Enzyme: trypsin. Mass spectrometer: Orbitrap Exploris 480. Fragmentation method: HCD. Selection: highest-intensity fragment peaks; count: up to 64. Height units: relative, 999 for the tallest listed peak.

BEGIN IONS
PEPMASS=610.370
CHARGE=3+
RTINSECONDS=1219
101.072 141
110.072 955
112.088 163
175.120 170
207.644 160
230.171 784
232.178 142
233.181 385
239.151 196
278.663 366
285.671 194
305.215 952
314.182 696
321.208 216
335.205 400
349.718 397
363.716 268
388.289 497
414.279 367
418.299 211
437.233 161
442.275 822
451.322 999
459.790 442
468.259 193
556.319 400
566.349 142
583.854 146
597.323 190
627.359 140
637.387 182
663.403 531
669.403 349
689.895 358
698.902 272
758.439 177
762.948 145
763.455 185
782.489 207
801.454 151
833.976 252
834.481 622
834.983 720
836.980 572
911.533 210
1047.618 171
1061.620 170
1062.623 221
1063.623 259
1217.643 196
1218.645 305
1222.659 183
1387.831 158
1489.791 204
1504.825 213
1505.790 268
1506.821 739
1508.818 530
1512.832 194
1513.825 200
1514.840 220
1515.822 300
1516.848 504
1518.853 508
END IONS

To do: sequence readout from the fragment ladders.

Charge 3+ and m/z 610.370 put the neutral mass of the precursor at 1828.088 Da.

y series, reading in from the C-terminus, initial value water plus a proton (19.018):
y1 451.322: +432.304 = K(+304.21)
y2 566.349: +115.027 = D
y3 663.403: +97.054 = P
y? 1047.618: +384.215 = unidentified residues
y? 1387.831: +340.213 = unidentified residues
Intact peptide (MH+) less the final y ion: 441.26 = H with the terminal +304.21

b ions, from the N-terminus, starting at a proton (1.007):
b1 442.275: +441.268 = H with the terminal +304.21
b2 556.319: +114.044 = N
b3 669.403: +113.084 = L/I
b4 782.489: +113.086 = L/I
b5 911.533: +129.044 = E

The complement of y 663.403 lies 255.17 from b 911.533: maybe R + V; order not shown

Together the steps give (tmtpro)-HNLLE[255.17 Da]PDK(tmtpro), with each open stretch written as its mass. L is written for L/I.

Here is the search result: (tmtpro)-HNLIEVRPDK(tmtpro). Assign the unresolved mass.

255.17 = VR (calculated 255.170)
Whole peptide: calculated 1828.082 Da, measured 1828.088.

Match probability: 0.99
What each peak is: 110.072 is imm. H, 112.088 is imm. R-NH3, 278.663 is b2++, 305.215 is whole tag, 335.205 is b3++, 414.279 is a1, 442.275 is b1, 451.322 is y1, 459.790 is y5++, 468.259 is int(VRPD), 556.319 is b2, 566.349 is y2, 583.854 is b7++, 663.403 is y3, 669.403 is b3, 689.895 is b9++, 782.489 is b4, 911.533 is b5, 1047.618 is y6, 1387.831 is y9